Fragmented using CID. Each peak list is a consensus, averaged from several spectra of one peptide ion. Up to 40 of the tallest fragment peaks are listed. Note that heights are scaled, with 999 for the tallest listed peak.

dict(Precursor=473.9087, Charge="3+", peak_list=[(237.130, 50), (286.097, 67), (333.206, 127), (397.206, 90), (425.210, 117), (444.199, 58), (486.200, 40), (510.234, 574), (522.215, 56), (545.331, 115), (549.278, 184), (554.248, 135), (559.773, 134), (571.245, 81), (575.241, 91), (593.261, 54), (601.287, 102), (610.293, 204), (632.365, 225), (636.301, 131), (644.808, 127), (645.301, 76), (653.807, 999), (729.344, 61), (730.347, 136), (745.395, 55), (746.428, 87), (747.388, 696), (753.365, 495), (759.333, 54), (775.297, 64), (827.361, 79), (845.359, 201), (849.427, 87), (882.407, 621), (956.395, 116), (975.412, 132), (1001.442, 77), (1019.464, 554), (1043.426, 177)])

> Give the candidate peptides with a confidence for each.
LSTVHEGFSESVK
Conf.: near certain

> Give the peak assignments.
237.130 -> int(VH); 333.206 -> y3; 425.210 -> int(STVH); 510.234 -> y9(2+); 549.278 -> y5; 559.773 -> y10(2+); 601.287 -> y11-H2O(2+); 610.293 -> y11(2+); 644.808 -> y12-H2O(2+); 645.301 -> y12-NH3(2+); 653.807 -> y12(2+); 753.365 -> y7; 882.407 -> y8; 1001.442 -> y9-H2O; 1019.464 -> y9

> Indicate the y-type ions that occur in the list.
y3, y5, y7, y8, y9, y10, y11 and y12.

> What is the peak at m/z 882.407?
The ion observed at m/z 882.407 is y8. It represents the last 8 residues (EGFSESVK), charge 1+.

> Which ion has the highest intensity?
Ion y12(2+) is the peak at m/z 653.807: the last 12 residues (STVHEGFSESVK), charge 2+.